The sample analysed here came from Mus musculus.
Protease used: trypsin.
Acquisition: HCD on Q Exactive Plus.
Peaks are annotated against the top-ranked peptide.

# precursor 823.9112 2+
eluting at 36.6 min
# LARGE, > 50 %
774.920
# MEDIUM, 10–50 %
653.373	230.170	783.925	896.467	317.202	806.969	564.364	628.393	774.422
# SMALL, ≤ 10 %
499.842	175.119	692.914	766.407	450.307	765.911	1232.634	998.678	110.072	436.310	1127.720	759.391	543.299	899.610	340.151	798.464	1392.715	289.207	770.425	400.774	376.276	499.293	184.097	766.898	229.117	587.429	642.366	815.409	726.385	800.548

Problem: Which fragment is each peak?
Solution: 175.119: y1 +R, 653.373: y6, 317.202: b1 +(+229.16)-S, 543.299: b3 +PE, 642.366: b4 +V, 770.425: b5 +Q, 1232.634: y12-H3PO4, 896.467: b7-H3PO4, 289.207: a1, 774.920: precursor-H3PO4++, 229.117: internal EV, 230.170: cleaved tag

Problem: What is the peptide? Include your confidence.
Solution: (+229.16)-SPEVQGS(+79.97)PGPLNR
Match probability: 99%

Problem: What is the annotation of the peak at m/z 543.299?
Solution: The peak at m/z 543.299 belongs to b3, i.e. the first 3 residues (SPE), charge 1+.

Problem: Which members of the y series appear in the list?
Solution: y1 and y6.